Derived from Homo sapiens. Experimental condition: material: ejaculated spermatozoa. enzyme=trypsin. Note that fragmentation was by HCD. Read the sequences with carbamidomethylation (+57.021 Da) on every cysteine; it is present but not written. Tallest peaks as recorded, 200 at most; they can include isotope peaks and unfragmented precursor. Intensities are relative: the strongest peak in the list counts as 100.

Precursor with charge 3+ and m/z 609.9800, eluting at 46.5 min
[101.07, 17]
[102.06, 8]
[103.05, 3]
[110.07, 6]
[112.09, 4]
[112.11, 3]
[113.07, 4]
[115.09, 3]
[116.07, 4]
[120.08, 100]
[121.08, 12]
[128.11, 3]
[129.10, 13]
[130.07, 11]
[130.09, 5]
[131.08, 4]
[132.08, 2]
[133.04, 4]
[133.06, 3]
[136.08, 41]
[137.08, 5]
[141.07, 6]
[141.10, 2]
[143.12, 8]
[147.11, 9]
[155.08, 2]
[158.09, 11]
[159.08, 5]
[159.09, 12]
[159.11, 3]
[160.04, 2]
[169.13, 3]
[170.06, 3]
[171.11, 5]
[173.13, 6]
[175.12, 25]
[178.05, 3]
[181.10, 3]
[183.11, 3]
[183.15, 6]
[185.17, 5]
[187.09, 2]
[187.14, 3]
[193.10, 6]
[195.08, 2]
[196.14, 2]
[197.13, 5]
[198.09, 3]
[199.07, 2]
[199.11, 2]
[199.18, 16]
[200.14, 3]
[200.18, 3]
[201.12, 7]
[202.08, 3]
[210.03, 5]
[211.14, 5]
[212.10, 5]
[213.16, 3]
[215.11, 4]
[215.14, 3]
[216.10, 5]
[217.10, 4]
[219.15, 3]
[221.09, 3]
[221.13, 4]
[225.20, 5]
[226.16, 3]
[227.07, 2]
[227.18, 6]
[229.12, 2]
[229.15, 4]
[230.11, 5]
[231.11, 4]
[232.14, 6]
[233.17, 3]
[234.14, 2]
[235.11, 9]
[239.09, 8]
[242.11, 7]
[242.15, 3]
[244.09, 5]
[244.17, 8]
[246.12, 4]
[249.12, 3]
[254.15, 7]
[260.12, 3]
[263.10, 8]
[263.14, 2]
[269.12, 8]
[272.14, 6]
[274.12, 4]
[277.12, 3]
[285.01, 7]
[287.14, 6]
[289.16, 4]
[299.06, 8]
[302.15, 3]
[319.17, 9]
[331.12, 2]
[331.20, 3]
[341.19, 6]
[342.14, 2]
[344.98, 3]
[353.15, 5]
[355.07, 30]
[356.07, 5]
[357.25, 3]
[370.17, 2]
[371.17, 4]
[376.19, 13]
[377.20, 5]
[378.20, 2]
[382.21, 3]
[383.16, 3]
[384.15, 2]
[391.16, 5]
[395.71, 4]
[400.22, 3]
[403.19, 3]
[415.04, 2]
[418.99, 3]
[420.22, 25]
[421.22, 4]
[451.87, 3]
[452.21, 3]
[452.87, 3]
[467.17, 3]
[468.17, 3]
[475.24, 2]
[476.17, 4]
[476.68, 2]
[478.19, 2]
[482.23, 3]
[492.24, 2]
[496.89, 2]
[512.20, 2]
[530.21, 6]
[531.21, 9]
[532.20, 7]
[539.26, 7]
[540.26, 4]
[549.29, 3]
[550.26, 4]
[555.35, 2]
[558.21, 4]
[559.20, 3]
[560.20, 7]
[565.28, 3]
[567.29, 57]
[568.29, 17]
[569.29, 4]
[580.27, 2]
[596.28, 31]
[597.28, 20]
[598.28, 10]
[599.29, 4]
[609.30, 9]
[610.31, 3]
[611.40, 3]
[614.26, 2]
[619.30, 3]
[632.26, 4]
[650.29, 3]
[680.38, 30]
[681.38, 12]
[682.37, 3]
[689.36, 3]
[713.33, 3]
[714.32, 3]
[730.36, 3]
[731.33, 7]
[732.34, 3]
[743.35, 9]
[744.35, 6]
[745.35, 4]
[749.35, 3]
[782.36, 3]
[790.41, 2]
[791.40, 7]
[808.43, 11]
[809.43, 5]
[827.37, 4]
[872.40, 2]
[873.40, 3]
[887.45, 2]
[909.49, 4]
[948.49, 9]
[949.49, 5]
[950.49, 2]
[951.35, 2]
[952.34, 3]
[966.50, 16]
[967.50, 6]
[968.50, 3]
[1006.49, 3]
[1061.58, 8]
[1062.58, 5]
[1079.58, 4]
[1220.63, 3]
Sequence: FDQSATVLGTQIFTSGR (confident)
PTMs: none
Chemical formula: C80H126N22O27
Calculated mass: 1826.9163 Da
Mass error: +1.0 ppm
Intensity explained: 48%
Cleavages seen: 13 of 16
From protein: Probable E3 ubiquitin-protein ligase TRIML1 (TRIML1, Q8N9V2)
Location: 324-340
Order not fixed by the main ion series: F1-D2, A5-V7
Fragment assignments:
| m/z | ion |
|---|---|
| 101.07 | imm(Q) |
| 112.09 | imm(R-NH3) |
| 120.08 | imm(F) |
| 121.08 | imm(F) isotope |
| 131.08 | int(SA-CO) |
| 141.07 | int(SA-H2O) |
| 143.12 | int(LG-CO) |
| 158.09 | y1-NH3 |
| 159.08 | int(SA) |
| 171.11 | int(LG) |
| 173.13 | int(TV-CO) |
| 175.12 | y1 |
| 183.11 | int(TV-H2O) |
| 185.17 | int(VL-CO) |
| 198.09 | int(QS-H2O) |
| 201.12 | int(TV) |
| 212.10 | int(TQ-H2O) |
| 213.16 | int(VL) |
| 215.11 | y2-NH3 |
| 216.10 | int(QS) |
| 221.13 | int(FT-CO) |
| 230.11 | int(TQ) |
| 231.11 | int(FT-H2O) |
| 232.14 | y2 |
| 235.11 | a2 |
| 242.11 | int(SAT-H2O) |
| 242.15 | int(QI) |
| 244.09 | int(DQ) |
| 249.12 | int(FT) |
| 260.12 | int(SAT) |
| 263.10 | b2 |
| 269.12 | int(QSA-H2O) |
| 287.14 | int(QSA) |
| 302.15 | y3-NH3 |
| 319.17 | y3 |
| 331.12 | int(DQS) |
| 391.16 | b3 |
| 395.71 | y7-H2O^2+ |
| 400.22 | int(LGTQ) |
| 403.19 | y4-NH3 |
| 420.22 | y4 |
| 421.22 | y4 isotope |
| 475.24 | y9-NH3^2+ |
| 478.19 | b4 |
| 532.20 | b5-NH3 |
| 550.26 | y5-NH3 |
| 567.29 | y5 |
| 568.29 | y5 isotope |
| 569.29 | y5 2nd isotope |
| 632.26 | b6-H2O |
| 680.38 | y6 |
| 681.38 | y6 isotope |
| 731.33 | b7-H2O |
| 732.34 | b7-H2O isotope |
| 749.35 | b7 |
| 791.40 | y7-NH3 |
| 808.43 | y7 |
| 809.43 | y7 isotope |
| 909.49 | y8 |
| 948.49 | y9-H2O |
| 949.49 | y9-H2O isotope |
| 950.49 | y9-H2O 2nd isotope |
| 966.50 | y9 |
| 967.50 | y9 isotope |
| 968.50 | y9 2nd isotope |
| 1061.58 | y10-H2O |
| 1062.58 | y10-H2O isotope |
| 1079.58 | y10 |